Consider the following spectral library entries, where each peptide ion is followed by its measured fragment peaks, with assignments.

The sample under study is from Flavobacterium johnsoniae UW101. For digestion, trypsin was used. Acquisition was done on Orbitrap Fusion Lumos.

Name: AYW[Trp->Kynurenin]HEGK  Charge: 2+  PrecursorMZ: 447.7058
110.070;103 immonium H
120.044;19
129.101;159 y1-H2O
130.085;75 y1-NH3
131.081;18
136.075;999 immonium Y
146.059;53
147.112;80 y1
159.075;20
163.085;45
169.096;18
174.054;110
181.096;54
186.123;35 y2-H2O
204.133;143 y2
207.112;965 a2
235.082;28
235.106;140 b2
239.113;42 HE-CO internal
249.097;46 HE-H2O internal
265.107;90
267.107;221 HE internal
275.614;18
283.118;63
293.102;50
306.119;18 HEG-H2O internal
311.112;71
313.138;41
315.165;203 y3-H2O
322.144;49 y5-NH3^2
324.129;26 HEG internal
328.139;165 W[Trp->Kynurenin]H internal
333.175;178 y3
342.139;54
354.143;25 YW[Trp->Kynurenin] internal
365.660;18
391.207;18
403.184;28 y6-H2O^2
412.188;85 y6^2
422.143;30
434.213;16
439.170;25 W[Trp->Kynurenin]HE-H2O internal
440.155;36
452.223;65 y4-H2O
457.180;107 W[Trp->Kynurenin]HE internal
470.233;446 y4
490.202;20
491.201;55 YW[Trp->Kynurenin]H internal
497.174;34
508.212;63
514.201;18 W[Trp->Kynurenin]HEG internal
532.213;24
549.238;24
555.323;18
562.236;20 b4
607.259;23
620.242;26 YW[Trp->Kynurenin]HE internal
625.269;122
642.296;36 y5-H2O
643.279;274 y5-NH3
660.306;263 y5
737.421;17
805.356;28 y6-H2O
823.368;94 y6
Chance of being right: 90%